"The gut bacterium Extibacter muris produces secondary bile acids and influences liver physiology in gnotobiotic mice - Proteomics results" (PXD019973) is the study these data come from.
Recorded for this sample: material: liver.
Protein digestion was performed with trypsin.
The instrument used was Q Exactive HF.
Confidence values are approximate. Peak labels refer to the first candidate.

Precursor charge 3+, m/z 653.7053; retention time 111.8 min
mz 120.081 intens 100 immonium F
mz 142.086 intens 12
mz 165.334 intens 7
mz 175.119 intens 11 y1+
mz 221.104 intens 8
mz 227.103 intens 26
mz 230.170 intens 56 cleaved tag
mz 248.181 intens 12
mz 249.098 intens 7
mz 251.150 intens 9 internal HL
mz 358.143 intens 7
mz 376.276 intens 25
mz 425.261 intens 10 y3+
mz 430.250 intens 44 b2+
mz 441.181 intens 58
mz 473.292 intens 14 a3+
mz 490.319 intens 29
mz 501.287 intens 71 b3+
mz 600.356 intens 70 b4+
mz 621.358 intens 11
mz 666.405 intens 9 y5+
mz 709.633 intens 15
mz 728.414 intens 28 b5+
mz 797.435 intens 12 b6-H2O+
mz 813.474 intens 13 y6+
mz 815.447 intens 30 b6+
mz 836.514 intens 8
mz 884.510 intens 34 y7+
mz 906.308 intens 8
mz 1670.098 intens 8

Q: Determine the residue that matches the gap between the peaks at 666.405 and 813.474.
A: Subtraction gives 147.069, which matches the residue mass of phenylalanine (F) (147.068).

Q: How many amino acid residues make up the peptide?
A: It contains 15 residues.

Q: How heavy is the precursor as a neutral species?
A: 1958.094 Da [(m/z − 1.00728) × 3].

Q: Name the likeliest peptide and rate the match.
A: [TMT6plex]-AEAVQSFLAFIQHLR, 0.99

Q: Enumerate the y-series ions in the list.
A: y1, y3, y5, y6 and y7.